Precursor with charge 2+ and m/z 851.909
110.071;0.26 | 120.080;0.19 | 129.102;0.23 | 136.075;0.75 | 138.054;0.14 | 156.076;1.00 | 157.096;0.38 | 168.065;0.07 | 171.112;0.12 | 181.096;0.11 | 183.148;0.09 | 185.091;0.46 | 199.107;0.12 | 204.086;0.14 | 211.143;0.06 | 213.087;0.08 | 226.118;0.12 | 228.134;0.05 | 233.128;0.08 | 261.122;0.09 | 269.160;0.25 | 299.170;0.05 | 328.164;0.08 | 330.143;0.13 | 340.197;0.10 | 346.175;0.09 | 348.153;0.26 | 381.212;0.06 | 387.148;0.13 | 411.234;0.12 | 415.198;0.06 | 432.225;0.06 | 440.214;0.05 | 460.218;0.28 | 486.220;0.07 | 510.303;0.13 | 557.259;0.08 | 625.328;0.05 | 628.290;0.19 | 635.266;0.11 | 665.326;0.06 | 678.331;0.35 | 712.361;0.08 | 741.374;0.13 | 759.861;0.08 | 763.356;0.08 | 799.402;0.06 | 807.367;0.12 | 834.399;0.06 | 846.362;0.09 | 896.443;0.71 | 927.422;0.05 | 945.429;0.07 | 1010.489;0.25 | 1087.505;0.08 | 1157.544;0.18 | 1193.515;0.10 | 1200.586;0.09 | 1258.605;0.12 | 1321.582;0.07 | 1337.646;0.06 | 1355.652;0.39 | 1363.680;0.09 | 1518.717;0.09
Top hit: SPYPTFNPSSDVAALH
Match confidence: 99%
Formula: C77H111N19O25 | Intensity explained: 76% | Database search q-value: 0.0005 | Order taken from the database: S1-P2
What each peak is: 110.07 -> imm(H), 120.08 -> imm(F), 136.08 -> imm(Y), 156.08 -> y1, 157.10 -> a2, 171.11 -> internal VA, 181.10 -> internal PT-18, 185.09 -> b2, 199.11 -> internal PT, 233.13 -> internal PY-28, 261.12 -> internal PY, 269.16 -> y2, 328.16 -> internal PTF-18, 330.14 -> b3-18, 340.20 -> y3, 346.18 -> internal PTF, 348.15 -> b3, 387.15 -> internal PSSD, 411.23 -> y4, 460.22 -> internal PTFN, 486.22 -> internal PSSDV, 510.30 -> y5, 557.26 -> internal PSSDVA, 625.33 -> y6, 678.33 -> y13^2, 712.36 -> y7, 759.86 -> y14^2, 799.40 -> y8, 807.37 -> b7, 896.44 -> y9, 1010.49 -> y10, 1157.54 -> y11, 1193.52 -> b11, 1258.61 -> y12, 1337.65 -> y13-18, 1355.65 -> y13, 1518.72 -> y14

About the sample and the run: The sample comes from Homo sapiens. Recorded for this sample: material: tumor tissue; clinical group: clear cell renal cell carcinoma; extract: HLA class II peptides (Tü39 and L243 immunoprecipitation). Measurement was carried out with no protease digestion. The peptide ions were fragmented by HCD; the mass spectrometer was LTQ Orbitrap.